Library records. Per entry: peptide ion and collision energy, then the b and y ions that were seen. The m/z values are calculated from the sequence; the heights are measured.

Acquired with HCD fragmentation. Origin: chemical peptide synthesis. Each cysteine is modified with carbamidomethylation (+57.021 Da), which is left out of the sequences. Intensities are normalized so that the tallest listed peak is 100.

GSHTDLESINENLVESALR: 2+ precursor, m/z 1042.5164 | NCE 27
175.12 <28.6%> y1
282.12 <42.8%> b3
383.17 <28.6%> b4
446.27 <28.6%> y4
498.19 <42.8%> b5
575.31 <28.6%> y5
611.28 <42.8%> b6
674.38 <28.6%> y6
740.32 <85.7%> b7
827.35 <28.6%> b8
901.51 <28.6%> y8
940.44 <28.6%> b9
970.49 <85.7%> y17^2
1030.55 <14.3%> y9
1144.60 <100.0%> y10
1257.68 <28.6%> y11
1344.71 <100.0%> y12
1473.75 <71.4%> y13
1509.72 <14.3%> b14
1586.84 <28.6%> y14
1701.87 <28.6%> y15
1802.91 <28.6%> y16

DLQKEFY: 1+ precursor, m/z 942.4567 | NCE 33
182.08 <5.0%> y1
229.12 <48.0%> b2
329.15 <7.0%> y2
357.18 <46.0%> b3
485.27 <14.0%> b4
586.29 <47.0%> y4
614.31 <100.0%> b5
714.35 <5.0%> y5
761.38 <30.0%> b6
827.43 <2.0%> y6

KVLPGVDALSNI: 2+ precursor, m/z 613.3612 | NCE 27
132.10 <11.0%> y1
228.17 <5.0%> b2
246.14 <37.0%> y2
333.18 <25.0%> y3
341.25 <99.0%> b3
390.73 <14.0%> b8^2
438.31 <2.0%> b4
446.26 <5.0%> y4
447.28 <11.0%> b9^2
490.79 <8.0%> b10^2
495.33 <2.0%> b5
517.30 <3.0%> y5
547.81 <8.0%> b11^2
594.40 <26.0%> b6
632.33 <6.0%> y6
709.42 <13.0%> b7
780.46 <39.0%> b8
788.41 <2.0%> y8
885.47 <100.0%> y9
893.55 <58.0%> b9
980.58 <46.0%> b10
998.55 <8.0%> y10
1094.62 <28.0%> b11

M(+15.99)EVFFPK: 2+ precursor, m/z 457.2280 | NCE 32
147.11 <24.0%> y1
244.17 <100.0%> y2
277.09 <14.0%> b2
319.19 <1.0%> y5^2
376.15 <17.0%> b3
391.23 <24.0%> y3
523.22 <4.0%> b4
538.30 <31.0%> y4
637.37 <23.0%> y5
766.41 <12.0%> y6

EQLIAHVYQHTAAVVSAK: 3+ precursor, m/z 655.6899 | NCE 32
147.11 <58.0%> y1
218.15 <27.0%> y2
258.11 <77.0%> b2
305.18 <55.0%> y3
371.19 <33.0%> b3
404.25 <26.0%> y4
442.25 <22.0%> y9^2
503.32 <8.0%> y5
574.36 <27.0%> y6
587.81 <18.0%> y11^2
637.35 <31.0%> y12^2
645.39 <46.0%> y7
660.84 <7.0%> b11^2
692.37 <9.0%> b6
696.36 <9.0%> b12^2
705.88 <57.0%> y13^2
731.88 <35.0%> b13^2
741.40 <100.0%> y14^2
746.44 <59.0%> y8
781.41 <9.0%> b14^2
791.44 <6.0%> b7
797.94 <55.0%> y15^2
854.48 <70.0%> y16^2
883.50 <46.0%> y9
1011.56 <20.0%> y10
1082.56 <9.0%> b9
1174.62 <52.0%> y11
1273.69 <17.0%> y12

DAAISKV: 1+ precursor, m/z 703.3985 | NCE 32
187.07 <25.0%> b2
246.18 <26.0%> y2
258.11 <100.0%> b3
333.21 <46.0%> y3
371.19 <19.0%> b4
446.30 <10.0%> y4
458.22 <12.0%> b5
517.33 <5.0%> y5
586.32 <2.0%> b6
588.37 <5.0%> y6

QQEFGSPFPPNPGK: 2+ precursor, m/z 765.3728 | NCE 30
147.11 <14.3%> y1
204.13 <5.4%> y2
257.12 <8.9%> b2
301.19 <39.3%> y3
386.17 <5.4%> b3
415.23 <3.6%> y4
512.28 <10.7%> y5
609.34 <100.0%> y6
853.46 <46.4%> y8
921.41 <1.8%> b8
940.49 <12.5%> y9
997.51 <28.6%> y10
1144.58 <14.3%> y11
1273.62 <14.3%> y12
1383.63 <3.6%> b13

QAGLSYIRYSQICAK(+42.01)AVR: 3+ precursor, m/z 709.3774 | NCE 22
175.12 <9.0%> y1
200.10 <17.0%> b2
257.12 <3.0%> b3
274.19 <3.0%> y2
345.22 <6.0%> y3
370.21 <10.0%> b4
373.70 <14.0%> y6^2
430.24 <10.0%> y7^2
457.24 <2.0%> b5
515.33 <11.0%> y4
570.30 <3.0%> b10^2
586.37 <14.0%> y5
634.33 <3.0%> b11^2
690.87 <4.0%> b12^2
697.37 <27.0%> y11^2
746.40 <47.0%> y6
753.91 <29.0%> y12^2
835.45 <38.0%> y13^2
859.48 <22.0%> y7
878.96 <100.0%> y14^2
935.50 <10.0%> y15^2
964.01 <69.0%> y16^2
987.54 <6.0%> y8
999.53 <13.0%> y17^2

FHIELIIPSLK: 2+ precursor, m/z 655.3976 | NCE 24
147.11 <4.0%> y1
260.20 <2.0%> y2
285.13 <100.0%> b2
347.23 <2.0%> y3
398.22 <41.0%> b3
444.28 <42.0%> y4
527.26 <13.0%> b4
557.37 <15.0%> y5
581.86 <36.0%> y10^2
640.35 <16.0%> b5
670.45 <16.0%> y6
753.43 <17.0%> b6
783.53 <13.0%> y7
866.51 <19.0%> b7
912.58 <40.0%> y8
1025.66 <70.0%> y9
1050.60 <1.0%> b9
1163.68 <1.0%> b10

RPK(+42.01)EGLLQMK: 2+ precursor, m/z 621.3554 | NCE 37
147.11 <86.0%> y1
278.15 <41.0%> y2
305.67 <8.0%> b5^2
362.21 <4.0%> b6^2
406.21 <5.0%> y3
418.75 <3.0%> b7^2
482.78 <3.0%> b8^2
519.30 <3.0%> y4
553.31 <5.0%> b4
610.33 <30.0%> b5
723.41 <98.0%> b6
836.50 <100.0%> b7
964.56 <73.0%> b8
1095.60 <14.0%> b9